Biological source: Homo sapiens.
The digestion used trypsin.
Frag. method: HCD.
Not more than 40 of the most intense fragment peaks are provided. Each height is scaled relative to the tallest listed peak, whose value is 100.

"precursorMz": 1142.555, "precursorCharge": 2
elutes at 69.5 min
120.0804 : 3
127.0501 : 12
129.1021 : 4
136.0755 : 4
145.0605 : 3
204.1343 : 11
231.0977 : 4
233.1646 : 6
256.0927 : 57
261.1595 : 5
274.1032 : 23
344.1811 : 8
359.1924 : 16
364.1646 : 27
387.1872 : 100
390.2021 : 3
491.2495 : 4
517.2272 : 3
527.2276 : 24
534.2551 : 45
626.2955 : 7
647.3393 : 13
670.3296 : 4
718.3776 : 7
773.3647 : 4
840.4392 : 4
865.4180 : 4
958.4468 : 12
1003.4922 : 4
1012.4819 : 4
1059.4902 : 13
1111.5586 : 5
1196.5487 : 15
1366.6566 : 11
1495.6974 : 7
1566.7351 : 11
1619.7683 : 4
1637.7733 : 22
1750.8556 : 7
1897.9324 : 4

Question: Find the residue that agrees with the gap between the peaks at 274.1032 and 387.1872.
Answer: Gap 113.0840: leucine or isoleucine (L/I), residue mass 113.0841.

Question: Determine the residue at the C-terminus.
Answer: That is lysine (K).

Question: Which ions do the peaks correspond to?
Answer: y2 = 204.1343 | y3 = 364.1646 | y4 = 527.2276 | y5 = 626.2955 | y6 = 773.3647 | y8 = 958.4468 | y9 = 1059.4902 | y10 = 1196.5487 | y12 = 1366.6566 | y13 = 1495.6974 | y14 = 1566.7351 | y15 = 1637.7733 | y16 = 1750.8556 | y17 = 1897.9324 | b1 = 145.0605 | b2 = 274.1032 | b3 = 387.1872 | b4 = 534.2551 | b5 = 647.3393 | b6 = 718.3776 | y1-H2O = 129.1021 | y15-H2O = 1619.7683 | b2-H2O = 256.0927 | a3 = 359.1924 | int. LF-CO = 233.1646 | int. LF = 261.1595 | int. ELF = 390.2021 | immonium F = 120.0804 | immonium Y = 136.0755

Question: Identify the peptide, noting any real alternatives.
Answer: (carb)-TELFIAAEGIHTGQFVYC(cam)GK
Chance of being right: 99%

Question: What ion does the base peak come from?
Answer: Assignment for m/z 387.1872: b3, i.e. the first 3 residues (TEL), charge 1+.

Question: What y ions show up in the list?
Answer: y2, y3, y4, y5, y6, y8, y9, y10, y12, y13, y14, y15, y16 and y17.